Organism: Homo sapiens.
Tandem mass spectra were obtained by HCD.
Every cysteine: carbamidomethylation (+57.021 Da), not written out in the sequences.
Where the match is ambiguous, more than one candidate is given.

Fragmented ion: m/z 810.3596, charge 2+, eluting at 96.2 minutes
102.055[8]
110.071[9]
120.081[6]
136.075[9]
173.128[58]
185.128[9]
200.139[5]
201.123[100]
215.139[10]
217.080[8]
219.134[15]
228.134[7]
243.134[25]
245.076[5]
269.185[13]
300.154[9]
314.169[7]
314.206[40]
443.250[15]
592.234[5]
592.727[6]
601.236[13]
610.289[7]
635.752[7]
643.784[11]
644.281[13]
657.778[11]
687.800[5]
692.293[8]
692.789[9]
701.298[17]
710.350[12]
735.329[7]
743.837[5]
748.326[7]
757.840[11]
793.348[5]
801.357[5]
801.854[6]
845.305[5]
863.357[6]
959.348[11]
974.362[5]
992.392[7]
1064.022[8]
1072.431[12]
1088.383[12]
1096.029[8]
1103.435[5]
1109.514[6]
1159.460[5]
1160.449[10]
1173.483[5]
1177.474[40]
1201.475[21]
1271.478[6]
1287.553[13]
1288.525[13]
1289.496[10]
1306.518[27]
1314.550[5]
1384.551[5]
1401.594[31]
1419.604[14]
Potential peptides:
1. SLLEGQEDHYN(deam)NLS (confidence 90%)
2. SLLEGQEDHYNN(deam)LS (confidence 10%)
Chemical formula: C68H102N18O28 | Monoisotopic mass: 1618.7111 Da | Mass error: -4.0 ppm | Intensity explained: 70% | Bond coverage: 9 of 13 | Observed mass: 1618.705 Da
Assigned peaks, assuming the first: 219.134 = y2; 748.326 = y6; 863.357 = y7; 992.392 = y8; 1177.474 = y10; 1306.518 = y11; 1419.604 = y12; 201.123 = b2; 314.206 = b3; 443.250 = b4; 1287.553 = b11; 644.281 = b11++; 1401.594 = b12; 701.298 = b12++; 757.840 = b13++; 1103.435 = y9-NH3; 1159.460 = y10-H2O; 1160.449 = y10-NH3; 1289.496 = y11-NH3; 1384.551 = b12-NH3; 692.293 = b12-H2O++; 692.789 = b12-NH3++; 173.128 = a2; 801.357 = p-H2O++; 801.854 = p-NH3++; 200.139 = NL-CO internal; 215.139 = LE-CO internal; 217.080 = ED-CO internal; 228.134 = NL internal; 243.134 = LE internal; 245.076 = ED internal; 300.154 = LEG internal; 102.055 = E immonium; 110.071 = H immonium; 136.075 = Y immonium